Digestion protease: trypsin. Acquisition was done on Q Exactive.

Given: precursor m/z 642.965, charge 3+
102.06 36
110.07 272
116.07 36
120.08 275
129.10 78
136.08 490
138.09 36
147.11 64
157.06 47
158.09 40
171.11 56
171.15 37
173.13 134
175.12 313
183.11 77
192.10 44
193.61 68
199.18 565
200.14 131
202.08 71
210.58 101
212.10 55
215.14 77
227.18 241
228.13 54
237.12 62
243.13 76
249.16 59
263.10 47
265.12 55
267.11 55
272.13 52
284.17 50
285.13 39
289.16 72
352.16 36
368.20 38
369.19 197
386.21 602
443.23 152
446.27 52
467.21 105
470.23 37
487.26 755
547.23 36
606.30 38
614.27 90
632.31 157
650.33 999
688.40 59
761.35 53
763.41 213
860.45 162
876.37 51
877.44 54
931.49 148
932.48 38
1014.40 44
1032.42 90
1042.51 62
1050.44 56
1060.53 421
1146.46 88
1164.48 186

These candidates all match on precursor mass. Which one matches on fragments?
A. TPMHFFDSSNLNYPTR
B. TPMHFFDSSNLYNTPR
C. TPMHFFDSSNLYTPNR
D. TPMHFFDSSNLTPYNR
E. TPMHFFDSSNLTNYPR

C = TPMHFFDSSNLYTPNR.

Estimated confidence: secure
Annotation: 175.12 -> y1+, 289.16 -> y2+, 386.21 -> y3+, 193.61 -> y3++, 487.26 -> y4+, 650.33 -> y5+, 763.41 -> y6+, 467.21 -> b4+, 614.27 -> b5+, 761.35 -> b6+, 876.37 -> b7+, 1050.44 -> b9+, 1164.48 -> b10+, 158.09 -> y1-NH3+, 272.13 -> y2-NH3+, 368.20 -> y3-H2O+, 369.19 -> y3-NH3+, 470.23 -> y4-NH3+, 632.31 -> y5-H2O+, 1032.42 -> b9-H2O+, 171.11 -> a2+, 200.14 -> int(NL-CO), 202.08 -> int(SN), 212.10 -> int(PN), 228.13 -> int(NL), 237.12 -> int(YT-CO), 263.10 -> int(FD), 265.12 -> int(YT), 285.13 -> int(HF), 547.23 -> int(HFFD), 110.07 -> imm(H), 120.08 -> imm(F), 136.08 -> imm(Y)